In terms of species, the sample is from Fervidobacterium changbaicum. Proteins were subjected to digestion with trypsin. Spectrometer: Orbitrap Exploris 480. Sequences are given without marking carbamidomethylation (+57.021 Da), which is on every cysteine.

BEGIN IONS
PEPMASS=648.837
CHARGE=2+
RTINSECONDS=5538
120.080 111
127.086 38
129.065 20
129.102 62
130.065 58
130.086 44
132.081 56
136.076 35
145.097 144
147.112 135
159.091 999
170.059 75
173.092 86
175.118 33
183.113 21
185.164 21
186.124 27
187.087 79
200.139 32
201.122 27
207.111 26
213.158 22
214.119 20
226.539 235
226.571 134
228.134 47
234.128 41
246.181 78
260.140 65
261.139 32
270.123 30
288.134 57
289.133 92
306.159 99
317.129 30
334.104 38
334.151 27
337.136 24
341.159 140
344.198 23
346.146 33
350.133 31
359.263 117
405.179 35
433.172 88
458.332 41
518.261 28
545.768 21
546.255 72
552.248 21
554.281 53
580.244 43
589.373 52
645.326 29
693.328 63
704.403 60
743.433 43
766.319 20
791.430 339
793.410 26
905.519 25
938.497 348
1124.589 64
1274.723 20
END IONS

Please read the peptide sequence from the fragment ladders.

Taking the precursor at m/z 648.837 with its charge of 2+, we get a neutral mass of 1295.659 Da.

The y ions, taken from the C-terminus, build up from water plus a proton (19.018):
y1 147.112: +128.094 = K
y2 246.181: +99.069 = V
y3 359.263: +113.082 = L/I
y4 458.332: +99.069 = V
y5 589.373: +131.041 = M
y6 704.403: +115.030 = D
y7 791.430: +87.027 = S
y8 938.497: +147.067 = F
Gap between the last y ion and the whole peptide (MH+): 358.17 = residues left unassigned

Reading, N- to C-terminus: [358.17 Da]FSDMVLVK (unresolved stretches are given as masses). L stands for leucine or isoleucine, which have the same mass.

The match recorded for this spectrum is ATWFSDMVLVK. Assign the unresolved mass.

ATW weighs 358.164, for the gap of 358.17.
Its calculated mass is 1295.658 Da, and the precursor gives 1295.659.

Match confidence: 99%
Identified fragments:
159.091  W immonium
938.497  y8
791.430  y7
145.097  a2
341.159  b3-H2O
147.112  y1
359.263  y3
120.080  F immonium
306.159  internal WF-CO
433.172  internal SDMV
173.092  b2
246.181  y2
260.140  internal TW-CO
129.102  y1-H2O
704.403  y6
288.134  internal TW
554.281  y9-NH3++
589.373  y5
130.086  y1-NH3
458.332  y4
334.104  internal SDM
350.133  internal FSD
270.123  internal TW-H2O
334.151  internal WF
344.198  internal MVL
213.158  internal VL
185.164  internal VL-CO